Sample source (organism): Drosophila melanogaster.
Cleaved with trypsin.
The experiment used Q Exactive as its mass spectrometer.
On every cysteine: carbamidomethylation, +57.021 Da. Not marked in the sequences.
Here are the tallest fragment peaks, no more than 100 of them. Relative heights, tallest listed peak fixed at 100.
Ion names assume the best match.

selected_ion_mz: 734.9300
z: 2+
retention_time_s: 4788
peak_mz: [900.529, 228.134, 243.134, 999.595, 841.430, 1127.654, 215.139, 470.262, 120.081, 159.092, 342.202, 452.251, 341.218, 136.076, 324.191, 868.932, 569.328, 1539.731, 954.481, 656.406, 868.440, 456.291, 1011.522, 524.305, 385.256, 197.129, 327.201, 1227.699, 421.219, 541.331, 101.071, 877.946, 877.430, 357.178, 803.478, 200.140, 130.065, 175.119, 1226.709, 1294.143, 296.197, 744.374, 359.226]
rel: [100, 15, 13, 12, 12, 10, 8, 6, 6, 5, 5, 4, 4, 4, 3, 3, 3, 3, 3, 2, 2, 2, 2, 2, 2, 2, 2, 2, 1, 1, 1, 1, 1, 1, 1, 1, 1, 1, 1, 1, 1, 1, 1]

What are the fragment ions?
{"Imm-Q": 101.07, "Imm-F": 120.08, "y(1)": 175.12, "internal-VP": 197.13, "internal-VQ-CO": 200.14, "a(2)": 215.14, "internal-VQ": 228.13, "b(2)": 243.13, "b(3)-H2O": 324.19, "internal-VQV": 327.20, "internal-LVQ": 341.22, "b(3)": 342.20, "y(3)": 385.26, "b(4)-H2O": 452.25, "y(4)": 456.29, "b(4)": 470.26, "a(5)": 541.33, "b(5)": 569.33, "y(6)": 656.41, "y(7)": 803.48, "y(8)": 900.53, "y(9)": 999.60, "y(10)": 1127.65, "y(11)": 1226.71}

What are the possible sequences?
{"ELVQVPFTVAPLR": "99%"}

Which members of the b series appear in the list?
b2, b3, b4 and b5.